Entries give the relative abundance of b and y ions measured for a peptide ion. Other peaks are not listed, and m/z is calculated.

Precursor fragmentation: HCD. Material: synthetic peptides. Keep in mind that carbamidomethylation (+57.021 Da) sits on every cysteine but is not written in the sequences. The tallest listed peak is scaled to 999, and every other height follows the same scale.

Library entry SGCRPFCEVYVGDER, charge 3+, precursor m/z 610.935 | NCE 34
145.06 / 55 b2, 175.12 / 266 y1, 288.14 / 16 y5(2+), 304.16 / 920 y2, 305.09 / 25 b3, 353.16 / 31 b6(2+), 419.19 / 61 y3, 433.18 / 150 b7(2+), 461.19 / 139 b4, 476.21 / 572 y4
497.70 / 231 b8(2+), 547.23 / 77 b9(2+), 558.25 / 24 b5, 575.28 / 585 y5, 628.76 / 14 b10(2+), 705.31 / 209 b6, 738.34 / 999 y6, 763.86 / 23 y12(2+), 837.41 / 183 y7, 843.87 / 54 y13(2+)
865.34 / 115 b7, 872.38 / 36 y14(2+), 966.45 / 27 y8, 994.39 / 756 b8, 1093.46 / 285 b9, 1126.48 / 23 y9, 1256.52 / 99 b10

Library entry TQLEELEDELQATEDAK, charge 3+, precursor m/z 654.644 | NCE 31
147.11 / 562 y1, 218.15 / 458 y2, 230.11 / 999 b2, 333.18 / 200 y3, 343.20 / 193 b3, 381.69 / 18 y7(2+), 438.23 / 62 y8(2+), 462.22 / 167 y4, 472.24 / 208 b4, 563.27 / 578 y5
601.28 / 246 b5, 634.30 / 809 y6, 681.33 / 30 y12(2+), 714.37 / 290 b6, 762.36 / 750 y7, 843.41 / 228 b7, 875.45 / 320 y8, 958.44 / 183 b8, 1004.49 / 60 y9, 1087.48 / 101 b9
1119.52 / 104 y10, 1200.56 / 18 b10, 1248.56 / 47 y11

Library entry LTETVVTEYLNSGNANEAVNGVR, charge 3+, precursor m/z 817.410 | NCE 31
175.12 / 432 y1, 215.14 / 339 b2, 274.19 / 56 y2, 331.21 / 380 y3, 344.18 / 107 b3, 429.73 / 12 y8(2+), 445.25 / 999 y4, 544.32 / 686 y5, 594.29 / 13 y12(2+), 615.36 / 766 y6
643.37 / 102 b6, 651.31 / 30 y13(2+), 707.86 / 6 y14(2+), 744.40 / 452 y7, 853.91 / 9 y16(2+), 858.44 / 741 y8, 873.46 / 67 b8, 904.43 / 9 y17(2+), 929.48 / 308 y9, 1036.52 / 53 b9
1043.52 / 233 y10, 1100.54 / 345 y11, 1149.60 / 20 b10, 1187.58 / 198 y12, 1301.62 / 217 y13, 1350.68 / 3 b12, 1414.70 / 52 y14, 1521.74 / 1 b14, 1577.77 / 16 y15, 1706.81 / 6 y16
1706.82 / 6 b16, 1835.87 / 7 b17